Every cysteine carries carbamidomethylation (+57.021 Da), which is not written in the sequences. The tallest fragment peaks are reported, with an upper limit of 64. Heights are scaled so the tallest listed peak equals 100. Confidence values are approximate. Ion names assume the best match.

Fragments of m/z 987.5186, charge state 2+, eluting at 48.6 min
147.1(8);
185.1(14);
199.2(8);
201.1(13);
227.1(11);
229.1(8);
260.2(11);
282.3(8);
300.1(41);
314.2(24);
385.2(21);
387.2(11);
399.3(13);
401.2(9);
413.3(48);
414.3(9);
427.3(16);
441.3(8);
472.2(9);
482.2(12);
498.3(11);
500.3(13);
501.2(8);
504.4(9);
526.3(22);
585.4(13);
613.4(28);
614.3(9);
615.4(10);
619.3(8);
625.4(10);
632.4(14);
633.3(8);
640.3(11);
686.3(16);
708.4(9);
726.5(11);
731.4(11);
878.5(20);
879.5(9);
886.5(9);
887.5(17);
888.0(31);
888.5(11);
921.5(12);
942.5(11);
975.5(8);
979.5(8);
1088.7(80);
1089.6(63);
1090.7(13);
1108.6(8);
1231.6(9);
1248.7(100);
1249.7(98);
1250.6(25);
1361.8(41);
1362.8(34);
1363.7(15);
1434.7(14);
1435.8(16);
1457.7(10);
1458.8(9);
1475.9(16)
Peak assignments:
147.1,y_1 +K
260.2,y_2 +I
504.4,y_4 +ED
632.4,y_5 +Q
731.4,y_6 +V
878.5,y_7 +F
1088.7,y_9 +PI
1248.7,y_10 +C
1361.8,y_11 +I
887.5,y_15++
201.1,b_2 +LS
385.2,b_4 +PS
500.3,b_5 +D
613.4,b_6 +L
726.5,b_7 +I
886.5,b_8 +C
615.4,y_5-NH3
1231.6,y_10-NH3
482.2,b_5-H2O
708.4,b_7-H2O
472.2,a_5
585.4,a_6
614.3,b_6 M+1
879.5,y_7 M+1
1089.6,y_9 M+1
1249.7,y_10 M+1
1362.8,y_11 M+1
Possible sequences:
1. LSPSDLICPIFVQEDIK, 0.99
PTMs: only the fixed ones | Intensity explained: 56% | Protein: Delta-aminolevulinic acid dehydratase (Nmar_0509, A9A1Z2) | Location: 26-42 | Precursor neutral mass: 1973.023 Da | Residues the ladder does not order: L1-S2, P3-S4, P9-I10, E14-D15

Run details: Sample source (organism): Nitrosopumilus maritimus SCM1. Experimental condition: strain: SCM1; material: whole cells; medium: trace metal clean medium with 1 mM ammonia. Digest: trypsin. Analysis was carried out on Orbitrap Fusion. Fragment m/z values are accurate only to about 0.5.